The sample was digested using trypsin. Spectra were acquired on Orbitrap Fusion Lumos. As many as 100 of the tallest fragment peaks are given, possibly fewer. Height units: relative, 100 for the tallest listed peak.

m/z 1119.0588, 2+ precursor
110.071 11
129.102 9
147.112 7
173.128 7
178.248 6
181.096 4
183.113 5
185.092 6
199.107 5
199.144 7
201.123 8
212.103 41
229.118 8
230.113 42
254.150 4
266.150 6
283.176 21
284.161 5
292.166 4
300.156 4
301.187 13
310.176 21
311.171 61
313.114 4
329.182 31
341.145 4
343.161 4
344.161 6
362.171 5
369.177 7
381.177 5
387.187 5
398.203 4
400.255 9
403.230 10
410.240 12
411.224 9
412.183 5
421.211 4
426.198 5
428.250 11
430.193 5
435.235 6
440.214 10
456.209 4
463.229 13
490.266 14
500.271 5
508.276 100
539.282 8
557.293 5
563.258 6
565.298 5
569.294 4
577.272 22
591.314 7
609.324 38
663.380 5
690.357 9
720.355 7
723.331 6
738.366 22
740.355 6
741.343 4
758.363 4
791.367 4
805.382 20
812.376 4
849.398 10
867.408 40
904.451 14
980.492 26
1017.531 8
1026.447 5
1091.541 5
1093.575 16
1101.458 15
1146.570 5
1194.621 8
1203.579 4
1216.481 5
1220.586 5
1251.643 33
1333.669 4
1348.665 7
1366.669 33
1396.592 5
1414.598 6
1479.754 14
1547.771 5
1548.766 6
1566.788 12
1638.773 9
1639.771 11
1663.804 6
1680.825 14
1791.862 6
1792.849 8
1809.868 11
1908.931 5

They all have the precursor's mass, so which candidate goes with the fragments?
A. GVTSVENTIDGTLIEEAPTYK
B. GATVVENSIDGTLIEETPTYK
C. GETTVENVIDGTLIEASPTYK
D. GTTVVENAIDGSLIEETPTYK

Answer: B

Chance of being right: 99%
What each peak is:
| m/z | ion |
|---|---|
| 129.102 | y1-H2O+ |
| 147.112 | y1+ |
| 173.128 | internal TV-CO |
| 181.096 | internal TP-H2O |
| 183.113 | internal TV-H2O |
| 199.107 | internal TP |
| 199.144 | internal VV |
| 201.123 | internal TV |
| 212.103 | b3-H2O+ |
| 229.118 | internal VE |
| 230.113 | b3+ |
| 292.166 | y2-H2O+ |
| 300.156 | internal TPT |
| 301.187 | a4+ |
| 310.176 | y2+ |
| 311.171 | b4-H2O+ |
| 329.182 | b4+ |
| 343.161 | internal VEN |
| 344.161 | internal PTY-H2O |
| 362.171 | internal PTY |
| 387.187 | internal IDGT |
| 400.255 | a5+ |
| 410.240 | b5-H2O+ |
| 411.224 | y3+ |
| 428.250 | b5+ |
| 430.193 | internal VENS |
| 490.266 | y4-H2O+ |
| 508.276 | y4+ |
| 539.282 | b6-H2O+ |
| 557.293 | b6+ |
| 591.314 | y5-H2O+ |
| 609.324 | y5+ |
| 720.355 | y6-H2O+ |
| 738.366 | y6+ |
| 740.355 | b8-H2O+ |
| 741.343 | b8-NH3+ |
| 758.363 | b8+ |
| 849.398 | y7-H2O+ |
| 867.408 | y7+ |
| 980.492 | y8+ |
| 1093.575 | y9+ |
| 1194.621 | y10+ |
| 1251.643 | y11+ |
| 1348.665 | y12-H2O+ |
| 1366.669 | y12+ |
| 1479.754 | y13+ |
| 1548.766 | y14-H2O+ |
| 1566.788 | y14+ |
| 1663.804 | y15-NH3+ |
| 1680.825 | y15+ |
| 1791.862 | y16-H2O+ |
| 1792.849 | y16-NH3+ |
| 1809.868 | y16+ |
| 1908.931 | y17+ |